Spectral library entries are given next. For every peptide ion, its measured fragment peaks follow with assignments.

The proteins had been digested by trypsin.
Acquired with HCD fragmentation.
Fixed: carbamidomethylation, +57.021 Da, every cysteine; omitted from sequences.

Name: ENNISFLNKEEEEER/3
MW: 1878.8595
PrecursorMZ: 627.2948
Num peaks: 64
156.077 122
157.061 136
173.128 421 internal-IS-28
175.120 282 y(1)
183.113 125 internal-IS-18
197.129 125
199.072 133
199.182 123
200.140 406 internal-NI-28
201.124 223 internal-IS
202.081 146
207.113 307 internal-SF-28
208.072 117
211.107 205
216.099 195 a(2)
226.083 419 b(2)-18
226.121 126
228.135 508 internal-NI
229.093 145 internal-NN
230.078 125
234.146 120
235.109 271 internal-SF
243.145 115 internal-NK
244.094 252 b(2)
276.156 137
295.106 135
304.164 266 y(2)
323.100 162
329.181 156
340.127 587 b(3)-18
358.136 246 b(3)
391.161 286
408.189 140
425.212 163
474.720 164 y(7)^2
495.247 145
531.739 229 y(8)^2
532.249 162
562.251 145 y(4)
588.282 361 y(9)^2
661.814 149 y(10)^2
662.319 255
667.317 152
691.291 471 y(5)
696.826 217 y(11)-17^2
697.314 201
702.344 118
705.332 999 b(6)
754.361 147
761.871 250 y(12)^2
812.393 146
818.891 266 y(13)^2
820.330 618 y(6)
825.390 328
941.441 282
948.427 373 y(7)
949.446 150
1025.500 398
1052.488 156
1054.525 146
1062.469 599 y(8)
1175.556 246 y(9)
1409.670 209 y(11)
1482.951 118
Estimated probability: 99%

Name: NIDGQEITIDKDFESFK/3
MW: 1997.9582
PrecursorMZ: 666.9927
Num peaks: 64
155.118 172
171.092 148
175.120 73
182.061 89
183.113 220
186.088 63 internal-GQ
190.083 59
200.140 999 a(2)
200.164 41
211.109 68 b(2)-17
215.140 68 internal-IT
228.134 314 b(2)
242.151 49
249.160 46
258.109 40 internal-QE
277.156 41 y(2)-17
283.104 49
290.147 56
294.181 77 y(2)
301.113 110 internal-DGQ
309.108 53
346.176 49
381.214 79 y(3)
391.199 84 internal-KDF
418.208 130
419.205 59
430.156 185 internal-DGQE
450.200 54
459.262 49
478.192 104
510.257 38 y(4)
531.290 183
554.245 52
567.786 41
615.304 56 y(10)^2
657.325 65 y(5)
671.850 57 y(11)^2
694.352 148
727.361 40 y(12)-18^2
736.368 48 y(12)^2
736.860 39 b(13)-17^2
770.418 60
772.349 83 y(6)
828.911 53 y(14)^2
829.410 81 y(14)^2 13C
830.395 156
877.908 47 y(15)-17^2
886.424 225 y(15)^2
899.463 67
900.451 116 y(7)
943.479 95
948.466 39
1012.542 45
1015.478 142 y(8)
1016.469 94
1106.536 126
1128.545 128 y(9)
1133.563 55
1134.565 172
1189.569 160
1220.590 61
1229.611 294 y(10)
1342.696 87 y(11)
1472.750 38
Estimated probability: 99%

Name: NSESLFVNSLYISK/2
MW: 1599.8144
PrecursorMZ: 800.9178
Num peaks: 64
157.061 177
159.092 96
173.129 90 internal-SL-28
174.088 401 a(2)
183.150 143
184.072 207 b(2)-18
185.057 227 b(2)-17
199.072 123 internal-SE-18
201.124 112 internal-SL
202.083 999 b(2)
210.025 87
211.146 116
217.083 224 internal-SE
220.094 108
234.145 612 y(2)
242.187 81
286.104 195 internal-SES-18
288.133 109
296.089 91
297.158 98 internal-NSL-18
304.116 127 internal-SES
313.116 345 b(3)-18
314.101 164 b(3)-17
315.167 168 internal-NSL
331.127 399 b(3)
347.229 310 y(3)
348.190 81 internal-SLF
357.214 97
364.189 123 internal-SLY
383.120 167
385.205 81
399.191 121
400.148 478 b(4)-18
401.141 180
418.158 169 b(4)
470.299 143
478.230 169 internal-NSLY
485.240 80
510.294 490 y(4)
513.232 152 b(5)-18
514.222 100
543.296 84
577.310 89
623.376 133 y(5)
661.303 80
707.349 85
710.414 231 y(6)
724.367 96
792.422 108
820.435 97
824.455 609 y(7)
905.498 117
906.497 143 y(8)-17
923.524 659 y(8)
1018.574 168
1053.568 91 y(9)-17
1070.591 882 y(9)
1131.666 78
1132.666 79
1183.679 257 y(10)
1270.707 384 y(11)
1272.736 91
1359.768 94
1399.741 118 y(12)
Estimated probability: 99%

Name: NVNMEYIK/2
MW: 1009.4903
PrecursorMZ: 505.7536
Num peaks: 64
110.071 99
120.081 183
127.087 92
129.066 27
129.103 263 y(1)-18
130.066 88
130.086 167 y(1)-17
136.076 256 immonium Y
141.102 156
147.113 328 y(1)
159.077 28
159.092 51
169.061 30
169.098 188
170.060 49
171.150 53
173.129 32
175.120 80
186.088 84
186.124 999 a(2)
197.092 42 b(2)-17
197.129 25
200.140 33
201.123 27
214.119 174 b(2)
215.140 41
218.096 42 internal-NM-28
227.103 41
235.145 27
246.091 179 internal-NM
246.156 41
246.182 58
249.161 56
258.110 26
260.197 112 y(2)
294.110 29
326.171 54
328.163 29 b(3)
375.134 209 internal-NME
423.261 133 y(3)
424.154 53 internal-MEY
453.723 35
454.232 28
472.278 175
484.188 57
488.728 37
534.286 42
538.195 126 internal-NMEY
552.308 80 y(4)
560.278 100
571.348 47
647.254 39
660.360 29
661.360 36
666.352 38
683.339 103 y(5)
769.408 49
780.364 61 y(6)-17
797.388 460 y(6)
808.356 41
824.419 62
858.474 37
896.450 37 y(7)
906.440 263
Estimated probability: 99%